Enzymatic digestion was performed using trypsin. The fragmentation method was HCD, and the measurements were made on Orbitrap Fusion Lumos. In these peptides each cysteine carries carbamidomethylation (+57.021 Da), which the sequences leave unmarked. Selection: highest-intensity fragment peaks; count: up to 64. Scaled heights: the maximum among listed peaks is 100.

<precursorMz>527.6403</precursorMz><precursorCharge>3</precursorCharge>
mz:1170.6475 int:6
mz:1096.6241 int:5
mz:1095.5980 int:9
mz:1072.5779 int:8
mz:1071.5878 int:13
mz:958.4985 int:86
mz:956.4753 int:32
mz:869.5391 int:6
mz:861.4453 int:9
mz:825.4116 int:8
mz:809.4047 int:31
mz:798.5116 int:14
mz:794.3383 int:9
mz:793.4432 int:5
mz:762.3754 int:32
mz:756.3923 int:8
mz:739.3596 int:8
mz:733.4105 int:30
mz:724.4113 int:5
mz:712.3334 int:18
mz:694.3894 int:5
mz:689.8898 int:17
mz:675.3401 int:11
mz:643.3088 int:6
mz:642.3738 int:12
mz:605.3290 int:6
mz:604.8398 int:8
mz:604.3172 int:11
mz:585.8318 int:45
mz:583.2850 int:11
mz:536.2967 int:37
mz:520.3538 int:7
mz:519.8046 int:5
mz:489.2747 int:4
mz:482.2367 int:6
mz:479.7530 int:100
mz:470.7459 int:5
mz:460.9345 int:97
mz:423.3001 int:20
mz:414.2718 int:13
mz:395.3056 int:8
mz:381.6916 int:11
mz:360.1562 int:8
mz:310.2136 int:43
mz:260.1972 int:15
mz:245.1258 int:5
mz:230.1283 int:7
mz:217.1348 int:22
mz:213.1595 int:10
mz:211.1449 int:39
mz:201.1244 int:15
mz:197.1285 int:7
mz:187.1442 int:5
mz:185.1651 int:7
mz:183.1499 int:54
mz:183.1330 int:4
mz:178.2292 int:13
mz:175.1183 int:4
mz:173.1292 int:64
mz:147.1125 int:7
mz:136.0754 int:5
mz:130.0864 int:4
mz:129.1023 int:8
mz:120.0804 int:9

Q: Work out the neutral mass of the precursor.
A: Applying (m/z − 1.00728) × 3 yields 1579.899 Da.

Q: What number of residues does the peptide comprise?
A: It contains 15 residues.

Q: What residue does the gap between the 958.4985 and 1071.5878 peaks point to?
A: A difference of 113.0893 is observed; it matches leucine or isoleucine (L/I), residue mass 113.0841.

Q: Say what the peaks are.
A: {"479.75": "y9 2+", "460.93": "y13 3+", "958.50": "y9", "173.13": "a2", "585.83": "y11 2+", "310.21": "int(PIV)", "536.30": "y10 2+", "762.38": "y7", "423.30": "int(IPIV)", "201.12": "b2", "1071.59": "y10", "642.37": "y12 2+", "675.34": "y6", "381.69": "y7 2+", "861.45": "y8", "520.35": "int(PIVLP)", "1170.65": "y11", "470.75": "y9-H2O 2+", "175.12": "y1", "489.27": "y4"}

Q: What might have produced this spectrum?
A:
  SIPIVLPVSADDKAR (very strong, 99%)